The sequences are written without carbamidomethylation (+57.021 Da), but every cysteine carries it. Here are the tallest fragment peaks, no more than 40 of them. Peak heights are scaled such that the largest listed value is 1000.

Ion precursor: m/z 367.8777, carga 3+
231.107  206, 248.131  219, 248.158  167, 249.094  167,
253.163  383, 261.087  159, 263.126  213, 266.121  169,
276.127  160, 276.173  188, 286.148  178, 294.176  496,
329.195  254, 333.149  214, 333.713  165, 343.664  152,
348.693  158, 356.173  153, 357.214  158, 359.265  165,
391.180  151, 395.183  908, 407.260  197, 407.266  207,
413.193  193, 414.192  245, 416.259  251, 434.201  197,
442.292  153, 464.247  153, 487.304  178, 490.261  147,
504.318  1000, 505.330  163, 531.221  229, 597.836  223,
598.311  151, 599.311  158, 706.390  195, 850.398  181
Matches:
1) HQFGKPLFK 95%
PTMs: none
Molecular formula: C54H80N14O11
Monoisotopic mass: 1100.6131 Da
Share of listed intensity explained: 37%
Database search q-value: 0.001
From protein: Crotonobetainyl-CoA reductase (NEF87_001191, A0ABY6HN16)
Organism: Candidatus Lokiarchaeum
Order not fixed by the main ion series: H1-Q2, G4-K5, F8-K9
Peak assignments: 294.176 -> y2 | 407.266 -> y3 | 504.318 -> y4 | 266.121 -> b2 | 413.193 -> b3 | 598.311 -> b5 | 276.173 -> y2-H2O | 249.094 -> b2-NH3 | 395.183 -> b3-H2O

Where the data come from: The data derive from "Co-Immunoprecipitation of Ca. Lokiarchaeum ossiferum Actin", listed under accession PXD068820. The sample comes from Candidatus Lokiarchaeum ossiferum. Conditions of this sample: material: formaldehyde-crosslinked cell lysate; treatment: IgG beads (control); extract: immunoprecipitation, on-bead digest. Proteins were cut into peptides with trypsin. Source instrument: timsTOF HT.